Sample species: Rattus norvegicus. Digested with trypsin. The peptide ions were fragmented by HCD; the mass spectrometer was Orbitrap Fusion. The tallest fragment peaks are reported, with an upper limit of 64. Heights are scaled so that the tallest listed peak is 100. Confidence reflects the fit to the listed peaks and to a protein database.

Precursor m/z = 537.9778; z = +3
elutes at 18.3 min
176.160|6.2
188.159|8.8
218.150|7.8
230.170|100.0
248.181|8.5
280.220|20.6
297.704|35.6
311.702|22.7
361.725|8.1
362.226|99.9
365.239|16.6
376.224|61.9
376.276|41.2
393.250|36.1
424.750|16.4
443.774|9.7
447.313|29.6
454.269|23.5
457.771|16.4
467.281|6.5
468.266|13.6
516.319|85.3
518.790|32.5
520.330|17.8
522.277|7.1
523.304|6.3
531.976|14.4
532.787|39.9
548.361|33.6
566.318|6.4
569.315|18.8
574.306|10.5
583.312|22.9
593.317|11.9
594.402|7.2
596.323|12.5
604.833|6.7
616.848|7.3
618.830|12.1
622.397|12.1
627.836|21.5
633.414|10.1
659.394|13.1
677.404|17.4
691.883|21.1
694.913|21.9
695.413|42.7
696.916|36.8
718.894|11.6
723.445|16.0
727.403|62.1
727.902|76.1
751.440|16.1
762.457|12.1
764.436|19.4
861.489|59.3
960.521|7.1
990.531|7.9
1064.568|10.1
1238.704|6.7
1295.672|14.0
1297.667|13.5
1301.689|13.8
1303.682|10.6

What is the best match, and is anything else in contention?
[+42.0106]-M[+15.9949]LK[+229.1629]FQETAK[+229.1629], 98%

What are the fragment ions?
376.276  y1
447.313  y2
548.361  y3
677.404  y4
468.266  b5(2+)
1064.568  b6
532.787  b6(2+)
583.312  b7(2+)
618.830  b8(2+)
659.394  y4-H2O
574.306  b7-H2O(2+)
531.976  parent-H2O(3+)
230.170  whole tag

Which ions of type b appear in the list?
b5, b6, b7 and b8.

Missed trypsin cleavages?
Yes: after K3 (1 in all).

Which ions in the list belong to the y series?
y1, y2, y3 and y4.